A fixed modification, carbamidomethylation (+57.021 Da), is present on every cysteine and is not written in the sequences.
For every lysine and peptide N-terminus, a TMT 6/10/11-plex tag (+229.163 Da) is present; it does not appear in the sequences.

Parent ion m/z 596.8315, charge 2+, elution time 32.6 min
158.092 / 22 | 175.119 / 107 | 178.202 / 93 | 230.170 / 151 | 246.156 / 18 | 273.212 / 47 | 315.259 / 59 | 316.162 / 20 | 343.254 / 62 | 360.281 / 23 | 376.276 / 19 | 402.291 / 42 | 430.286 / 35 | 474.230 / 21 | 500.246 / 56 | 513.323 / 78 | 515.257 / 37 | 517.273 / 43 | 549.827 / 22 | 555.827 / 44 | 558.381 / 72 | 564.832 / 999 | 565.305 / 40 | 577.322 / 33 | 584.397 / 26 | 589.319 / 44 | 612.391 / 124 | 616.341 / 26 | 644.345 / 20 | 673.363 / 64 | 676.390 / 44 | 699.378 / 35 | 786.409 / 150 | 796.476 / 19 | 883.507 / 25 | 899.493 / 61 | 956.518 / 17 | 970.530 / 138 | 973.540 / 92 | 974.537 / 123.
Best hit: LSM(+15.99)VPSSAR (confidence 99%)
Molecular formula: C47[13C]4H90N13[15N]O16S
Share of listed intensity explained: 68%
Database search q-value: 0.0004
Residues the ladder does not order: P5-S7
Matched peaks:
| m/z | ion |
|---|---|
| 564.832 | precursor-CH4SO++ |
| 230.170 | cleaved tag |
| 786.409 | y(8)-CH4SO+ |
| 612.391 | b(4)-CH4SO+ |
| 175.119 | y(1)+ |
| 513.323 | b(3)-CH4SO+ |
| 343.254 | b(1)+ |
| 315.259 | a(1)+ |
| 500.246 | y(5)-NH3+ |
| 676.390 | b(4)+ |
| 517.273 | y(5)+ |
| 402.291 | a(2)+ |
| 430.286 | b(2)+ |
| 699.378 | y(7)-CH4SO+ |
| 577.322 | b(3)+ |
| 616.341 | y(6)+ |
| 883.507 | b(7)-CH4SO+ |
| 158.092 | y(1)-NH3+ |
| 316.162 | y(3)-NH3+ |
| 796.476 | b(6)-CH4SO+ |
| 246.156 | y(2)+ |

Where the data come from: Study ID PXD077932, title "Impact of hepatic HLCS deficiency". This one is from Mus musculus. Experimental condition: run type: fraction series; material: liver; genotype: Hlcs floxed; time: 24 h fasted; tmt mix: eGFP-injected control and iCre-injected Hlcs liver knockout; fraction: 13. Digestion protease: trypsin. Spectra were recorded on Orbitrap Fusion Lumos using HCD fragmentation.